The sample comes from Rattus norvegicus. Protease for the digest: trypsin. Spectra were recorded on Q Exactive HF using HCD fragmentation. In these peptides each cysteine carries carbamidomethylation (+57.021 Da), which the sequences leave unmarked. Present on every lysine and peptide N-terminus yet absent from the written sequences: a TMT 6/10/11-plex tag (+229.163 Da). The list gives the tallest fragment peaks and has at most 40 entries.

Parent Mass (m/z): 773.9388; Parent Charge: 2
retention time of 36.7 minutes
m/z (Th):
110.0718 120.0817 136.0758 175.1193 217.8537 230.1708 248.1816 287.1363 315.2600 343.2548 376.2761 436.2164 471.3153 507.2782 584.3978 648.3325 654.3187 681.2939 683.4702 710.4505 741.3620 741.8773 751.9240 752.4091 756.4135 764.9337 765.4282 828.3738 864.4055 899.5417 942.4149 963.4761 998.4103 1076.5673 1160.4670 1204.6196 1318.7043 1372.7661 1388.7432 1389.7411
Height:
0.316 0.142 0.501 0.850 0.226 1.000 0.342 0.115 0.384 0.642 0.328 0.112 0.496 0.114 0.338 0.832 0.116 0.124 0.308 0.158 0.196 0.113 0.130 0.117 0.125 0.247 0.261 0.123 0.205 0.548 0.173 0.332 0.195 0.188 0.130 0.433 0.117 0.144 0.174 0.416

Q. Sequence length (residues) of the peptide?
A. Peptide length = 12 residues.

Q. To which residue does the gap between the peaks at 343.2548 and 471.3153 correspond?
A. The gap is 128.0605, which matches glutamine (Q), residue mass 128.0586.

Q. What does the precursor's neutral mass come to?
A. The value is 1545.863 Da, the product of (m/z − 1.00728) and 2.

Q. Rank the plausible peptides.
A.
* IQIVTDSASVER (99%)

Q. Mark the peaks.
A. 175.1193 y1, 648.3325 y6, 864.4055 y8, 963.4761 y9, 1076.5673 y10, 1204.6196 y11, 343.2548 b1, 471.3153 b2, 584.3978 b3, 683.4702 b4, 899.5417 b6, 1372.7661 b11, 287.1363 y2-NH3, 315.2600 a1, 764.9337 parent-H2O++, 765.4282 parent-NH3++, 230.1708 tag ion

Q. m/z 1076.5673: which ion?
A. Ion: y10. m/z: 1076.5673. Corresponds to the last 10 residues (IVTDSASVER), charge 1+.

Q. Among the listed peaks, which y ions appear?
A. y1, y6, y8, y9, y10 and y11.

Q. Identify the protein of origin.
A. Nuclear receptor subfamily 2 group C member 2 (Nr2c2, P55094), residues 90 to 101; the same sequence is also encoded elsewhere (other genes: 2).